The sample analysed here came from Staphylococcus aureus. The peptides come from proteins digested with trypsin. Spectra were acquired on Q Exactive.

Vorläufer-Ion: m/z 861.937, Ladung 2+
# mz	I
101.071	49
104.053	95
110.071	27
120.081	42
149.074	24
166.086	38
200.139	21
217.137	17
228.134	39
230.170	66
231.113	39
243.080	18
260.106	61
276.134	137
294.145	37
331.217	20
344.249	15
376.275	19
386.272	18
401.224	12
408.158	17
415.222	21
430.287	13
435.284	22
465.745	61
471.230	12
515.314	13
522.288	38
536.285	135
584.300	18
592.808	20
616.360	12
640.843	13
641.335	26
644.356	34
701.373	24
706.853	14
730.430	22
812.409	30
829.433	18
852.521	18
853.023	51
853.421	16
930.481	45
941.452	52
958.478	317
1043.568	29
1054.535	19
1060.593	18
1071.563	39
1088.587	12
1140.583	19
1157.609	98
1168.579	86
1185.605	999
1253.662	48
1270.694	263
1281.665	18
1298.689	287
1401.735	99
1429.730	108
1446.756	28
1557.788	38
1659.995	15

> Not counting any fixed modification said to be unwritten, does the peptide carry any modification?
Yes. Modification entry: a TMT 6/10/11-plex tag on the N-terminus.

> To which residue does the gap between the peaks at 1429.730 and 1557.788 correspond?
The spacing comes out at 128.058. That corresponds to glutamine (Q), residue mass 128.059.

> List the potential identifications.
1. (+229.16)-REEGQEINLMQF: confident, 99%

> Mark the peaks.
* 166.09 = y1
* 294.15 = y2
* 386.27 = b1
* 515.31 = b2
* 644.36 = b3
* 701.37 = b4
* 829.43 = b5
* 958.48 = b6
* 1071.56 = b7
* 536.29 = b7^2
* 1185.61 = b8
* 1298.69 = b9
* 1429.73 = b10
* 1557.79 = b11
* 276.13 = y2-H2O
* 408.16 = y3-NH3
* 812.41 = b5-NH3
* 941.45 = b6-NH3
* 471.23 = b6-NH3^2
* 1054.54 = b7-NH3
* 1168.58 = b8-NH3
* 584.30 = b8-H2O^2
* 1281.67 = b9-NH3
* 640.84 = b9-H2O^2
* 641.34 = b9-NH3^2
* 706.85 = b10-NH3^2
* 616.36 = a3
* 930.48 = a6
* 1043.57 = a7
* 1157.61 = a8
* 1270.69 = a9
* 1401.74 = a10
* 853.42 = parent-NH3^2
* 200.14 = int. IN-CO
* 228.13 = int. IN
* 260.11 = int. MQ
* 101.07 = imm Q
* 104.05 = imm M
* 120.08 = imm F
* 230.17 = tag ion